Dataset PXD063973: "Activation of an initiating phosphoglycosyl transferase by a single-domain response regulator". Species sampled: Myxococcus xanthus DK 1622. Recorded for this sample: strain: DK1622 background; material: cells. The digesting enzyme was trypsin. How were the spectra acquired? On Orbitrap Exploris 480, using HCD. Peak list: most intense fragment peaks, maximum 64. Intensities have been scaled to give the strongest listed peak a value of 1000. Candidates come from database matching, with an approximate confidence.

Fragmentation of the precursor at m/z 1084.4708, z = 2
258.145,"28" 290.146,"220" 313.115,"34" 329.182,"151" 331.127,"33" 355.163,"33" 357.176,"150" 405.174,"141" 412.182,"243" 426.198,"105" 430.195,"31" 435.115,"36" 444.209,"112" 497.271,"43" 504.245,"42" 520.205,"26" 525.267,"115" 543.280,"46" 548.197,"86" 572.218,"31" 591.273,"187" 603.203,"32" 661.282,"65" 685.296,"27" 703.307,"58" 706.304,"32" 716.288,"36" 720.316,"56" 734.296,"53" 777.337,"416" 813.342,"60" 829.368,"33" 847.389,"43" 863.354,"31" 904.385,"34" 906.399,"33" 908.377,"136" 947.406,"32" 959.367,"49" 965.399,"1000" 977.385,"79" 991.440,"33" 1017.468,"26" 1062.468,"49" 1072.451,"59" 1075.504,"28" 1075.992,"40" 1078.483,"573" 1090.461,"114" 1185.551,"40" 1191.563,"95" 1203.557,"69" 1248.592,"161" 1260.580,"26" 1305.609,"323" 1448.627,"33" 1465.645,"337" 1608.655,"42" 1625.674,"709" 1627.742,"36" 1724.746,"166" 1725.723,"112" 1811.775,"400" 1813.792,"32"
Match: DAGISVC(cam)C(cam)GGIIGMGESVDDR 99%
Formula: C85H142N26O34S3
Monoisotopic mass: 2166.9344 Da
Mass error: -3.4 ppm
Explained intensity: 84%
Protein match: Biotin synthase (bioB, Q1DCV9)
Position in protein: 209-229
Measured neutral mass: 2166.927 Da
Residues the ladder does not order: D1-A2, G3-I4, D20-R21
Annotated peaks: 258.145 is GIS internal; 290.146 is y2; 329.182 is a4; 357.176 is b4; 405.174 is y3; 426.198 is b5-H2O; 435.115 is C(cam)C(cam)GG internal; 444.209 is b5; 504.245 is y4; 525.267 is b6-H2O; 543.280 is b6; 591.273 is y5; 685.296 is b7-H2O; 703.307 is b7; 720.316 is y6; 777.337 is y7; 813.342 is y15(2+); 906.399 is y17(2+); 908.377 is y8; 959.367 is b10-H2O; 965.399 is y9; 977.385 is b10; 991.440 is y19(2+); 1062.468 is a11; 1072.451 is b11-H2O; 1078.483 is y10; 1090.461 is b11; 1185.551 is b12-H2O; 1191.563 is y11; 1203.557 is b12; 1248.592 is y12; 1260.580 is b13; 1305.609 is y13; 1448.627 is b15; 1465.645 is y14; 1608.655 is y15-NH3; 1625.674 is y15; 1724.746 is y16; 1811.775 is y17